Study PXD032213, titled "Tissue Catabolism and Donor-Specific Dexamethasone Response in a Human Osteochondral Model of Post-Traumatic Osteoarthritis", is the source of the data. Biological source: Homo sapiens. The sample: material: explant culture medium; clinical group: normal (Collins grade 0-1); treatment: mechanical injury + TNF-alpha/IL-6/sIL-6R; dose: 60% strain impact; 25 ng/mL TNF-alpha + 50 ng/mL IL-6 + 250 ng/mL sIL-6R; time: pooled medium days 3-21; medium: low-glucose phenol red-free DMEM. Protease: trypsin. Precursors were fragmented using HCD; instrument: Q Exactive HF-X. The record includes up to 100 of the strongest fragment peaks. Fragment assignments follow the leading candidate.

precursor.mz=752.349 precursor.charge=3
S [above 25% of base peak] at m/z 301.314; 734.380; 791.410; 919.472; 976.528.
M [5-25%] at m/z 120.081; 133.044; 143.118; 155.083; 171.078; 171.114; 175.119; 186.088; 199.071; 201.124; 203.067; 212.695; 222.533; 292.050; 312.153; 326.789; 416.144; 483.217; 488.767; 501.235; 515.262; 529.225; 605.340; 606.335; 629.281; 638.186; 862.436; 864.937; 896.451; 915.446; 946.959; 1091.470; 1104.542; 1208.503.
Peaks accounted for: [(175.119, "y1 +R"), (605.340, "y4 +VW[Dioxidation]L"), (734.380, "y5 +E"), (791.410, "y6 +G"), (862.436, "y7 +A"), (919.472, "y8 +G"), (1104.542, "y10 +GQ"), (896.451, "y16++"), (946.959, "y17++ +T"), (203.067, "b2 +DS"), (1208.503, "b11"), (515.262, "y9-H2O++"), (186.088, "internal GAG"), (133.044, "immonium C(cam)")]
Peptide call: DSC[Carbamidomethyl]TM[Oxidation]RPSSLGQGAGEVW[Dioxidation]LR [tentative] or DSC[Carbamidomethyl]TMRP[Oxidation]SSLGQGAGEVW[Dioxidation]LR [speculative]
The fragments leave the site open.
Protein: Fibroblast growth factor-binding protein 2 (FGFBP2, Q9BYJ0) | Observed mass: 2254.025 Da